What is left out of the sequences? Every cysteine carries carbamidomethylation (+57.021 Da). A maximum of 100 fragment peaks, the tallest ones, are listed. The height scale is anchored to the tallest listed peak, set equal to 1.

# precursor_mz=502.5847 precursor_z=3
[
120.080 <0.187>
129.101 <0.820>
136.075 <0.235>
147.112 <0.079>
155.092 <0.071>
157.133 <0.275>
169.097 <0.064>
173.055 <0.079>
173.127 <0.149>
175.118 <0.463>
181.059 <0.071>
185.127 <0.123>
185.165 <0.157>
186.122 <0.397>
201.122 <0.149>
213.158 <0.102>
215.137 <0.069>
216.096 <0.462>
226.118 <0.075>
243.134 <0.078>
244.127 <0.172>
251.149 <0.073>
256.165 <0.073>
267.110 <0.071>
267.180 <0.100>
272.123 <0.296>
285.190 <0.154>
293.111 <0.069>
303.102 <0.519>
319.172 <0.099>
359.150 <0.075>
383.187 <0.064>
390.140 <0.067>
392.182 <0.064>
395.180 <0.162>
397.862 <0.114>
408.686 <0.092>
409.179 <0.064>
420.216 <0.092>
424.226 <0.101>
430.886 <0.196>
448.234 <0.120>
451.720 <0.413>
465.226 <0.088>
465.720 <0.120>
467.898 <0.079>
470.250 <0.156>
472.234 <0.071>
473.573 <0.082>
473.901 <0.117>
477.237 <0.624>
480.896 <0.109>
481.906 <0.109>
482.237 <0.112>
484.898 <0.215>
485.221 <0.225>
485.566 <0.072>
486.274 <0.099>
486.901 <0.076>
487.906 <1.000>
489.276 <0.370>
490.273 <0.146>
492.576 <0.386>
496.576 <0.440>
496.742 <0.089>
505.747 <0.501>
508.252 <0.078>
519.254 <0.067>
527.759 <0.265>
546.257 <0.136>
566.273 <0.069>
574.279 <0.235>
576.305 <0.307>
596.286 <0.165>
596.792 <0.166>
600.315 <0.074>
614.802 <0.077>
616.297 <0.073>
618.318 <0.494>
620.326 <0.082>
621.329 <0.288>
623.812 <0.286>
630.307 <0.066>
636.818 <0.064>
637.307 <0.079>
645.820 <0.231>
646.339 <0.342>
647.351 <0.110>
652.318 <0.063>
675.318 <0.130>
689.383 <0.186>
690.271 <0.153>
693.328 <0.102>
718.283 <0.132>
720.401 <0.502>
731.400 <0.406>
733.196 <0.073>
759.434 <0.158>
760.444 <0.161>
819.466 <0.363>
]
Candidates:
#1 SQVHDIVLVGGSTR with a calcium ion in place of two protons (+37.947 Da) (unlocalised)	probable, 90%
From protein: Heat shock protein hsp-1 (hsp-1, P09446)
Residues: 330-343
Measured neutral mass: 1504.732 Da
Peak annotations:
ion	m/z
y1	175.118
y4	420.216
y5	477.237
y6	576.305
y7	689.383
y10^2	527.759
y11^2	596.286
y11^3	397.862
y12^2	645.820
y12^3	430.886
y13^3	473.573
b2	216.096
b5^2	303.102
b6	718.283
b7^2	409.179
b8^2	465.720
y10-NH3^2	519.254
y12-H2O^2	636.818
y12-NH3^2	637.307
precursor-H2O^3	496.576
y11^2 isotope	596.792

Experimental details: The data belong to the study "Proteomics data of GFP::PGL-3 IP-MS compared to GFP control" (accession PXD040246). Organism(s): Caenorhabditis elegans. The sample: material: embryos; treatment: heat stress (26 °C); extract: GFP-Trap immunoprecipitation. Protease used: trypsin. Acquisition: HCD on Orbitrap Exploris 480.